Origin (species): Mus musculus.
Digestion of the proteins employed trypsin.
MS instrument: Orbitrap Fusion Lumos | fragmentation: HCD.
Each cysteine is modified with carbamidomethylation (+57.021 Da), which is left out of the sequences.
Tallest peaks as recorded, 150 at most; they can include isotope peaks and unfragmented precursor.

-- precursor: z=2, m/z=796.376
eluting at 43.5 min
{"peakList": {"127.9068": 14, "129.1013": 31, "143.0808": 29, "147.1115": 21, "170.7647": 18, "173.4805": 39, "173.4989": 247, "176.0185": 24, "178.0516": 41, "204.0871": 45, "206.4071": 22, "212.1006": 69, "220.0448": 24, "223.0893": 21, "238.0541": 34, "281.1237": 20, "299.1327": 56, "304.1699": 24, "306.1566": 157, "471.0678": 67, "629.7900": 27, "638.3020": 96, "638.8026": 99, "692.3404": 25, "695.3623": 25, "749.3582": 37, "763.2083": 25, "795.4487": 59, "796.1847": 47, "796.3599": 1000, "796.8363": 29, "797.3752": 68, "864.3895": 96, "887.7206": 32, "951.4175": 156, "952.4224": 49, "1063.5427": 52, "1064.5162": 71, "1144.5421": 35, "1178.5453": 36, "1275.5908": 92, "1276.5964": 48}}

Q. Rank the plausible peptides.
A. AASSPNLSN(+0.98)GETESVK, probability 0.99

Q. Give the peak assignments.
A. y9 = 951.42 | y12++ M+1 = 638.80 | y12++ = 638.30 | y8 = 864.39 | y12 = 1275.59 | b3-H2O = 212.10 | b4-H2O = 299.13 | y9 M+1 = 952.42 | y12 M+1 = 1276.60 | y7 = 749.36 | y11 = 1178.55 | y1-H2O = 129.10 | b2 = 143.08 | y12-NH3++ = 629.79 | y6 = 692.34 | y1 = 147.11

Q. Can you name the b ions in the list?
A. b2.